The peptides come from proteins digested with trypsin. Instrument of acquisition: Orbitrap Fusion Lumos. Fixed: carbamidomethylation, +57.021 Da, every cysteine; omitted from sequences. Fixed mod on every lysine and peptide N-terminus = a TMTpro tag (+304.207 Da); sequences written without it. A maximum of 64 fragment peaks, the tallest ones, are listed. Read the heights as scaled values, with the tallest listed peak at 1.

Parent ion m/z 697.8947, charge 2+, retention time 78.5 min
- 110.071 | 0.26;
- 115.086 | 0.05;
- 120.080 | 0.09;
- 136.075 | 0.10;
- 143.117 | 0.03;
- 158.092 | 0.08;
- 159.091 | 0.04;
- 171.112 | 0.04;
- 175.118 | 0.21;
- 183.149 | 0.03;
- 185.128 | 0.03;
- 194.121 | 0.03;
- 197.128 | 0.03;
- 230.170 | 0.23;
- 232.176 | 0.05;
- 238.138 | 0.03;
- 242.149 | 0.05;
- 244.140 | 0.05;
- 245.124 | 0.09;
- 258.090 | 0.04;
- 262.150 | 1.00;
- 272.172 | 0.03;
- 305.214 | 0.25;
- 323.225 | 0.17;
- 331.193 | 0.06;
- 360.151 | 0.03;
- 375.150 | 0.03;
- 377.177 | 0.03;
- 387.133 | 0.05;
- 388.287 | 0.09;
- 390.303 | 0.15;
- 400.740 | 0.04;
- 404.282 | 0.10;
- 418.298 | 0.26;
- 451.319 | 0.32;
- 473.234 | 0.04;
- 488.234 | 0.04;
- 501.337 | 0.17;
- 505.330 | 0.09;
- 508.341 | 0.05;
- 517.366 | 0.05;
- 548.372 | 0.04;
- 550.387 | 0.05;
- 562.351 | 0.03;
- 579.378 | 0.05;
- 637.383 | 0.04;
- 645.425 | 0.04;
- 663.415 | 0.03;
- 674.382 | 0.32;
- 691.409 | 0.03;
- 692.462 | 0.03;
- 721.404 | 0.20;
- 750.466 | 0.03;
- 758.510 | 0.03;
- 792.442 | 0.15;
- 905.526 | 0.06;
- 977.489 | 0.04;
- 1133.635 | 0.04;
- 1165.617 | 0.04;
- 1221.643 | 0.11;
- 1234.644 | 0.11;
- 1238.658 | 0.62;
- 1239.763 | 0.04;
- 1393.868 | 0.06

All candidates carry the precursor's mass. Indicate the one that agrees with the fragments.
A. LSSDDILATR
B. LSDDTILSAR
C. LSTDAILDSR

Option: C; peptide: LSTDAILDSR. Counting the matched b and y ions gives 4 for A, 4 for B and 11 for C.

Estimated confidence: 99%
Peak labels:
y1-NH3+	158.092
y1+	175.118
internal AI	185.128
y2-H2O+	244.140
y2-NH3+	245.124
y2+	262.150
whole tag	305.214
y3-NH3+	360.151
internal STDA	375.150
y3+	377.177
a1+	390.303
b1+	418.298
y4-NH3+	473.234
b2+	505.330
y6+	674.382
b4+	721.404
b5+	792.442
b6+	905.526
y9+	977.489
b8+	1133.635
Probable second peptide in the scan: IVQLEGK [z=2] - y1+ 451.319, y2+ 508.341, b2+ 517.366, y3+ 637.383, b3+ 645.425, y4+ 750.466, b4+ 758.510